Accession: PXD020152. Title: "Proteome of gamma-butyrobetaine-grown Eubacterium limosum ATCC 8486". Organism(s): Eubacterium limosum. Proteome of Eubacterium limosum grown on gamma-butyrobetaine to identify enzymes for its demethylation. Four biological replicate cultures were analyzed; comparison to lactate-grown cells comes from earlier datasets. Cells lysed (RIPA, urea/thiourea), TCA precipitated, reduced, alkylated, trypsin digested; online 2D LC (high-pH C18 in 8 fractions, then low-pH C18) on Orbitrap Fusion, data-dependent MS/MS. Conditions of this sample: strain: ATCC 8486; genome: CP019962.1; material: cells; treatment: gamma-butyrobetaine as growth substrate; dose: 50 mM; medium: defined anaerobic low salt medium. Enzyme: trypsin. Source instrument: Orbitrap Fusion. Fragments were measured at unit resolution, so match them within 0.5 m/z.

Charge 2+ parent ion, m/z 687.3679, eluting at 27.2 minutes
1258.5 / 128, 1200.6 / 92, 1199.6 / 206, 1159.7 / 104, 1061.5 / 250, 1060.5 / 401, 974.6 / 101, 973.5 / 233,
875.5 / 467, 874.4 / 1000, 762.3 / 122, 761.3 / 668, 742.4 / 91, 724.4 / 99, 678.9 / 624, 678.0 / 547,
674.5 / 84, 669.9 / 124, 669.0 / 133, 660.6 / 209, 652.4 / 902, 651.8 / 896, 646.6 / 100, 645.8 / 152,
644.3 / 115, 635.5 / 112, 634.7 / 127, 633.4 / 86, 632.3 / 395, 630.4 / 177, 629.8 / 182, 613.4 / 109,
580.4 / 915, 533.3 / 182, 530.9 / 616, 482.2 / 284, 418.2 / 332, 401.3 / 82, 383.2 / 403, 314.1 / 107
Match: DVVSVIEVDKDR (confidence 99%)
Formula: C58H100N16O22
Precursor error: +1.0 ppm
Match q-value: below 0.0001
Annotation: b3 at 314.1; b4-H2O at 383.2; b4 at 401.3; y3 at 418.2; b5-H2O at 482.2; y9²⁺ at 530.9; y4 at 533.3; y10²⁺ at 580.4; b6 at 613.4; y11²⁺ at 629.8; y5 at 632.3; y5 M+1 at 633.4; p-H2O²⁺ at 678.0; b7-H2O at 724.4; b7 at 742.4; y6 at 761.3; y6 M+1 at 762.3; y7 at 874.4; y7 M+1 at 875.5; y8 at 973.5; y8 M+1 at 974.6; y9 at 1060.5; y9 M+1 at 1061.5; y10 at 1159.7; b11 at 1199.6; b11 M+1 at 1200.6